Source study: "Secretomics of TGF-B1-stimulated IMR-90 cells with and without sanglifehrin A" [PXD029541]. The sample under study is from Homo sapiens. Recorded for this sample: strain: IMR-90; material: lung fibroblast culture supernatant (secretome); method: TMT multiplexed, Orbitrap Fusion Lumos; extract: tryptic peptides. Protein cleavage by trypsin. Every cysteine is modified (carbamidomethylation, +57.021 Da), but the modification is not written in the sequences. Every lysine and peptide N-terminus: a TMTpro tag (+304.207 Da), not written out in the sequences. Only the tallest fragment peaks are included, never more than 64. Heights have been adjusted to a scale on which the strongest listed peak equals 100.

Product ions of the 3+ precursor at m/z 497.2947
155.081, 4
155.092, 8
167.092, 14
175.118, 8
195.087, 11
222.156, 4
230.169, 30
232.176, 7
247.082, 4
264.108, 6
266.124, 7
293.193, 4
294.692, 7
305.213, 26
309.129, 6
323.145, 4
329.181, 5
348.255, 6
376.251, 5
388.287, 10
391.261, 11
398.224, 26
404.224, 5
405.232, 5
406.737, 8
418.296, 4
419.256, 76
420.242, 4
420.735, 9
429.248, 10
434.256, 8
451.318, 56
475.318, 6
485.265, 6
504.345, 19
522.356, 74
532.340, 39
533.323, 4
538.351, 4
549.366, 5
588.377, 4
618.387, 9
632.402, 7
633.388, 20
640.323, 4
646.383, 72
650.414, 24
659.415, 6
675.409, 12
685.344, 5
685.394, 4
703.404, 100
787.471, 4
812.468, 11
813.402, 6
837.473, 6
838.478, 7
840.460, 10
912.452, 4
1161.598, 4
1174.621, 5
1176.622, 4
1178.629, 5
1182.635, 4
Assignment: NINGHQAK - 99%
Modified residues: only the fixed ones; Molecular formula: C52[13C]14H110N16[15N]4O18; Calculated mass: 1488.8658 Da; Mass error: -2.4 ppm; Intensity explained: 70%; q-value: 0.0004; Taxon: Homo sapiens; Residues the ladder does not order: none
Annotation: int. GH-28 (167.092) | int. GH (195.087) | int. HQ (266.124) | intact tag (305.213) | int. NGH (309.129) | int. GHQ (323.145) | a1 (391.261) | b1 (419.256) | b5^2+ (420.735) | y1 (451.318) | a2 (504.345) | y2 (522.356) | b2 (532.340) | a3 (618.387) | y3-18 (632.402) | y3-17 (633.388) | b3 (646.383) | y3 (650.414) | a4 (675.409) | b4-18 (685.394) | b4 (703.404) | y4 (787.471) | a5 (812.468) | b5 (840.460)